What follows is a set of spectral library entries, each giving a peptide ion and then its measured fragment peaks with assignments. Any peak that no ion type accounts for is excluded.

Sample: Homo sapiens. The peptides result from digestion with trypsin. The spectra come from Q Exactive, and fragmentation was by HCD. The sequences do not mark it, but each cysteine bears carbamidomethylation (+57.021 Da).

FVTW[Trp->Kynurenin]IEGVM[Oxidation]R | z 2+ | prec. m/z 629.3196
219.149	100 (a2)
120.081	99 (imm. F)
947.493	84 (y8-CH4SO)
1011.491	58 (y8)
607.286	55 (y5)
720.370	48 (y6)
247.144	46 (b2)
543.288	46 (y5-CH4SO)
292.129	45 (TW[Trp->Kynurenin] internal)
656.372	35 (y6-CH4SO)
478.244	29 (y4)
846.446	27 (y7-CH4SO)
910.444	21 (y7)
175.119	21 (y1)
414.246	20 (y4-CH4SO)
201.123	9 (VT internal)
348.191	9 (b3)
405.213	7 (TW[Trp->Kynurenin]I internal)
102.055	5 (imm. E)
538.266	5 (b4)
274.118	5 (TW[Trp->Kynurenin]-H2O internal)
1046.561	4 (y9-CH4SO)
322.154	4 (y2)
893.419	4 (y7-NH3)
173.128	4 (VT-CO internal)
504.279	4 (VTW[Trp->Kynurenin]I internal)
330.181	3 (b3-H2O)
Confidence: 90%